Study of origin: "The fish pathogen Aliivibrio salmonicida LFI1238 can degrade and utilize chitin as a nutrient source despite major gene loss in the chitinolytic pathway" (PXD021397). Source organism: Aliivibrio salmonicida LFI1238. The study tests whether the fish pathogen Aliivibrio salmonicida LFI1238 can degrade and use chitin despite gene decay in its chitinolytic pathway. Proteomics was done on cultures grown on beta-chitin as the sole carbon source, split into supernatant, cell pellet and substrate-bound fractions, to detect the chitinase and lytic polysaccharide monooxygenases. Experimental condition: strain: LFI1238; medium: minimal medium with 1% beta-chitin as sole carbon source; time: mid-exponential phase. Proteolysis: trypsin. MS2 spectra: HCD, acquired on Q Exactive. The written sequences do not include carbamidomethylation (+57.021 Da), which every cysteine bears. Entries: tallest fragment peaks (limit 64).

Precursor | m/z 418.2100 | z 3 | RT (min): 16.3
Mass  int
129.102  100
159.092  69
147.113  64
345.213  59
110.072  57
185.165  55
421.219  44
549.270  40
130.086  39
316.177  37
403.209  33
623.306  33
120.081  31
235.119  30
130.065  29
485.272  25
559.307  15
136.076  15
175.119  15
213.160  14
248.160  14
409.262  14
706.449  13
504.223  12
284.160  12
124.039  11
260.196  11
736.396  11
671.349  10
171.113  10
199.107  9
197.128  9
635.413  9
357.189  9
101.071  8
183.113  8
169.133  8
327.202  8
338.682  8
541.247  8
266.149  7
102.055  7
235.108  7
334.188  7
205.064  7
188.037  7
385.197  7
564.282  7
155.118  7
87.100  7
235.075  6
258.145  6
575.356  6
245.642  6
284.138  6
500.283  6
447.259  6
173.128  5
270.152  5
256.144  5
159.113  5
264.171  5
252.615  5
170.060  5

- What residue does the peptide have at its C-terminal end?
  It is lysine (K).

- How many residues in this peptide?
  The peptide is 11 residues long.

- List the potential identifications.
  {"HPVSPWGM(ox)PTK": "99%"}

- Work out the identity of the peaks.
  y1 = 147.113, y2 = 248.160, y3 = 345.213, y5 = 549.270, b2 = 235.119, b3 = 334.188, b4 = 421.219, y1-H2O = 129.102, y1-NH3 = 130.086, y3-H2O = 327.202, y5-CH4SO = 485.272, y6-CH4SO = 671.349, b3-H2O = 316.177, b4-H2O = 403.209, int. PV-CO = 169.133, int. PT-CO = 171.113, int. PV = 197.128, int. PT = 199.107, int. GM(ox) = 205.064, int. PW-CO = 256.144, int. PVS-H2O = 266.149, int. PW = 284.138, int. PVS = 284.160, imm. H = 110.072, imm. W = 159.092

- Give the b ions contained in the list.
  b2, b3 and b4.